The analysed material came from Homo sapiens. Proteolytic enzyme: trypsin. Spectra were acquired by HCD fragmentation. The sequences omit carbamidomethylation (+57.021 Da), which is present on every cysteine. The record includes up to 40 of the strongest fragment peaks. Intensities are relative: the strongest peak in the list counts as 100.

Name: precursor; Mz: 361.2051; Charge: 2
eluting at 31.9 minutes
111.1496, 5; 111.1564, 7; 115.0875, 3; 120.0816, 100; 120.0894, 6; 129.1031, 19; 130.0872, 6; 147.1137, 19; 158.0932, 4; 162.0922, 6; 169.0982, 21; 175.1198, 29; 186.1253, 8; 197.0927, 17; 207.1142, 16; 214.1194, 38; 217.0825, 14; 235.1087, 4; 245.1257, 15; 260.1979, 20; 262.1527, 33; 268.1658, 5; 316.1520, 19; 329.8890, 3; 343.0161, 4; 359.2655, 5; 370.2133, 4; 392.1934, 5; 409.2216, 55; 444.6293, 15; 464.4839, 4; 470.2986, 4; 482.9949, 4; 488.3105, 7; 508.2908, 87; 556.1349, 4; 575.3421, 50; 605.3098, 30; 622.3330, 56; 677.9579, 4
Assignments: 175.1198 is y1 +R, 262.1527 is y2 +S, 409.2216 is y3 +F, 508.2908 is y4 +V, 622.3330 is y5 +N, 214.1194 is b2 +VN, 158.0932 is y1-NH3, 245.1257 is y2-NH3, 392.1934 is y3-NH3, 605.3098 is y5-NH3, 197.0927 is b2-NH3, 186.1253 is a2, 207.1142 is internal FS-CO, 235.1087 is internal FS, 120.0816 is Imm-F
Peptide: VNVFSR - 99%
Modifications: none
Chemical formula: C32H52N10O9
Monoisotopic mass: 720.3919 Da
Precursor error: +5.2 ppm
Species: Homo sapiens
Observed mass: 720.396 Da